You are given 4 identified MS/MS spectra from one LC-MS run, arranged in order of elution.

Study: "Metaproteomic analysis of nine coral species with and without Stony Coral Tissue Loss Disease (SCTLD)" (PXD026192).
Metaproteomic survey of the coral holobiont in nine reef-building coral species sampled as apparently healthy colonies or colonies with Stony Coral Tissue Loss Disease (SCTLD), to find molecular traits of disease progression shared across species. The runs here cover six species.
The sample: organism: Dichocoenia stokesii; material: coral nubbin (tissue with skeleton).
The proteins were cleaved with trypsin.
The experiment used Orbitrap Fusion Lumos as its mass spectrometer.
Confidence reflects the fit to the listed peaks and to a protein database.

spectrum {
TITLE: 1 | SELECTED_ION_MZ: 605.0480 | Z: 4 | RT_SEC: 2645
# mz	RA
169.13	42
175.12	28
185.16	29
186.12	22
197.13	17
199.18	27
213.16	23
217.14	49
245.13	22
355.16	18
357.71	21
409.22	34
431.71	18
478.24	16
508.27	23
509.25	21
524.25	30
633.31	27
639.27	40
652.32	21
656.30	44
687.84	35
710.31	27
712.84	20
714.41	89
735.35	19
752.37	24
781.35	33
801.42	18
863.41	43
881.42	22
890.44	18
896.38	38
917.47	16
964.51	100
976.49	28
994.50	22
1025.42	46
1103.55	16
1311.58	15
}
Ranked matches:
* QLFHPEQLITGKEDAAN[Deamidated]N[Deamidated]YAR 99%
Chemical formula: C106H161N29O36
Ions assigned:
175.12,y1
186.12,int GK
355.16,int PEQ
409.22,y3
431.71,b7-H2O(2+)
508.27,b4-H2O
509.25,b4-NH3
524.25,y4
639.27,y5
656.30,y12(2+)
710.31,y6
712.84,y13(2+)
735.35,b6-NH3
752.37,b6
781.35,y7
863.41,b7-NH3
896.38,y8
976.49,b8-NH3
1025.42,y9
1311.58,y12

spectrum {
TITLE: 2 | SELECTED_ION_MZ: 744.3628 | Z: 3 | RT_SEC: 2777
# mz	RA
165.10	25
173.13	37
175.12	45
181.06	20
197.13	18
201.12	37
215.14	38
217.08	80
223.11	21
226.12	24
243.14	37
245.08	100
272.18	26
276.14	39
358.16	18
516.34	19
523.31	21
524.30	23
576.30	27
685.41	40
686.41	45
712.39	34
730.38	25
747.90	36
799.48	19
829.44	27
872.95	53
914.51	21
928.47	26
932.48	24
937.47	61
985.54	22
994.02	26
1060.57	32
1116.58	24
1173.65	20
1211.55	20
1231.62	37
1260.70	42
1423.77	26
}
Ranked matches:
* N[Deamidated]ELESYAYSLKN[Deamidated]QIGDKEK 85%
* N[Deamidated]ELESYAYSLKNQ[Deamidated]IGDKEK 5%
The site of the modification is ambiguous.
Chemical formula: C97H151N23O37
Ions assigned for the leading candidate:
173.13,int SL-CO
201.12,int SL
215.14,int EL-CO
217.08,a2
243.14,int EL
245.08,b2
358.16,b3
576.30,y5
712.39,y12(2+)
747.90,y13(2+)
829.44,y14(2+)
872.95,y15(2+)
928.47,y16-H2O(2+)
932.48,y8
937.47,y16(2+)
994.02,y17(2+)
1060.57,y9
1173.65,y10
1260.70,y11
1423.77,y12

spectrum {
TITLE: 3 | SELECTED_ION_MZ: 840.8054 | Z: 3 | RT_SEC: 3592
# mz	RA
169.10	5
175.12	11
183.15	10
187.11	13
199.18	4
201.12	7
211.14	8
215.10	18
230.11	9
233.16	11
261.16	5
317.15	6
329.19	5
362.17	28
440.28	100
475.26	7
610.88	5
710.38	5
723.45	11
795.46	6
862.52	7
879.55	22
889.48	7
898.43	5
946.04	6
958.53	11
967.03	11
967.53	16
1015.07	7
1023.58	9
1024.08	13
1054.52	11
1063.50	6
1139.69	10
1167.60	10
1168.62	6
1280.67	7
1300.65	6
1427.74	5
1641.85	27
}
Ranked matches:
* N[Deamidated]VFIIGATN[Deamidated]RPDIIDPAILRPGR 90%
Chemical formula: C113H186N32O33
Ions assigned:
169.10,int PA
175.12,y1
187.11,a2
215.10,b2
230.11,int GAT
233.16,int FI-CO
261.16,int FI
329.19,y3
362.17,b3
440.28,y8(2+)
475.26,b4
610.88,y11(2+)
862.52,y8-NH3
879.55,y8
958.53,y18-NH3(2+)
967.03,y18(2+)
967.53,y18(2+) 13C
1015.07,y19-NH3(2+)
1023.58,y19(2+)
1024.08,y19(2+) 13C
1300.65,b12
1641.85,b15

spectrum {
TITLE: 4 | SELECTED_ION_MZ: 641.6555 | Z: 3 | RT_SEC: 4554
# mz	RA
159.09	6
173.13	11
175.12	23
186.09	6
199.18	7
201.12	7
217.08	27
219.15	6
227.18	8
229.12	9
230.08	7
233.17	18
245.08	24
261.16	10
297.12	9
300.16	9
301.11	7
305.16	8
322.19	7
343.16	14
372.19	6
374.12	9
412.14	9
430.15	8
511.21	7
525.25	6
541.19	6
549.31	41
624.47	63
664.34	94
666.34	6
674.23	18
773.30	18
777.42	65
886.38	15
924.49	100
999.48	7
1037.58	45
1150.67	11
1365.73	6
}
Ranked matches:
* DQ[Deamidated]EGQDVLLFIDNIFR 95%
Chemical formula: C86H131N21O29; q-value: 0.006
Ions assigned:
175.12,y1
186.09,int GQ
199.18,int LL-CO
201.12,int ID-CO
217.08,a2
227.18,int LL
229.12,int ID
230.08,int DN
233.17,int LF-CO
245.08,b2
261.16,int LF
301.11,int GQD
305.16,y2-NH3
322.19,y2
343.16,int QDV
374.12,b3
541.19,b5-H2O
549.31,y4
664.34,y5
674.23,b6
773.30,b7
777.42,y6
886.38,b8
924.49,y7
1037.58,y8
1150.67,y9